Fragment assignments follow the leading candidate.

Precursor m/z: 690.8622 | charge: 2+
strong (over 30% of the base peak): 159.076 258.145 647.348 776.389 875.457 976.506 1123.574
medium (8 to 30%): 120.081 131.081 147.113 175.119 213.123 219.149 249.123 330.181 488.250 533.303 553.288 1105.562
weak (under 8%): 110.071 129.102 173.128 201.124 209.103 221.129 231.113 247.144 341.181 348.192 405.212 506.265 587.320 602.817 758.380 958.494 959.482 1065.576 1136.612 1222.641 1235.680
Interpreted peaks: immonium F at 120.08, a2 at 131.08, b2 at 159.08, TV-CO internal at 173.13, y1 at 175.12, TV internal at 201.12, VF-CO internal at 219.15, FT-CO internal at 221.13, FT-H2O internal at 231.11, VF internal at 247.14, FT internal at 249.12, b3 at 258.15, VFT-H2O internal at 330.18, VFT internal at 348.19, b4 at 405.21, b5-H2O at 488.25, b5 at 506.27, y5 at 533.30, y10-H2O^2 at 553.29, b6-H2O at 587.32, y11-H2O^2 at 602.82, y6 at 647.35, y7-H2O at 758.38, y7 at 776.39, y8 at 875.46, y9-H2O at 958.49, y9-NH3 at 959.48, y9 at 976.51, y10-H2O at 1105.56, y10 at 1123.57, y11 at 1222.64
Candidate: SAVFTVENGSTIR (very high)
Calculated mass: 1379.7045 Da
Error: +3.9 ppm
Bonds covered: 8 of 12
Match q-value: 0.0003
Protein: Kynurenine/alpha-aminoadipate aminotransferase, mitochondrial (Aadat, Q64602)
Location: 50-62
Taxon: Rattus norvegicus
Stretches of unproven order: S1-A2, G9-I12

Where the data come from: The biological source of the sample is Rattus norvegicus. The sample: strain: BXH6 recombinant inbred; material: liver; genotype: wild type. Proteolysis was carried out with trypsin. MS/MS on Orbitrap Exploris 480, fragmentation by HCD.